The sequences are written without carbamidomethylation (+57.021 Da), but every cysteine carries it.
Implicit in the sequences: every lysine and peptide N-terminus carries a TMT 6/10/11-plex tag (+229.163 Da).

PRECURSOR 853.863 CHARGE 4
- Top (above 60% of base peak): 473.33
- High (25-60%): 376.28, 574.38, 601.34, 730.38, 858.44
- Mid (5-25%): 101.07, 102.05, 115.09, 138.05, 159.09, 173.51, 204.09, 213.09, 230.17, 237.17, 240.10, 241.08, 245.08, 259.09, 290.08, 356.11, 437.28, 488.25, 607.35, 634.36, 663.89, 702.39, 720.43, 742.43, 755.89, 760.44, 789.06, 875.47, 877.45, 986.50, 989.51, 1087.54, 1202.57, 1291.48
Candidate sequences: {"EELEQQTDGDCEEDEEEENDGETPK": 0.99}
Modifications: only the fixed ones | Chemical formula: C130[13C]8H212N32[15N]2O64S | Explained intensity: 78% | Bond coverage: 13 of 24 | Protein match: Translocation protein SEC62 (SEC62, Q99442) | Species: Homo sapiens
Fragment assignments:
376.28 y1
473.33 y2
237.17 y2^2
574.38 y3
760.44 y5
875.47 y6
989.51 y7
488.25 b2
601.34 b3
730.38 b4
858.44 b5
986.50 b6
1087.54 b7
1202.57 b8
742.43 y5-H2O
702.39 a4
241.08 int EE-H2O
245.08 int ED
259.09 int EE
290.08 int CE
101.07 imm(Q)
102.05 imm(E)
230.17 tag ion

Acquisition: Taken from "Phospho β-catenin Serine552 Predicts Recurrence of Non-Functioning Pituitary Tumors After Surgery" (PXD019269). The sample was prepared from Homo sapiens. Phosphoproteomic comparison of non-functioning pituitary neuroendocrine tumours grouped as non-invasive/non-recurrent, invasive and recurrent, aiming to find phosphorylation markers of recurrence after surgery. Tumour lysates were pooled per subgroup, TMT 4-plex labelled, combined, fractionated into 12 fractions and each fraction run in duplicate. Sample conditions: material: pituitary tumour tissue; clinical group: non-functioning pituitary tumour; extract: TiO2 phosphopeptide enrichment; tmt channels: non-invasive/non-recurrent (126), invasive (127, 129), recurrent (130); fraction: bRPLC fraction 8. Proteins were digested with trypsin. Data were collected with HCD fragmentation on LTQ Orbitrap.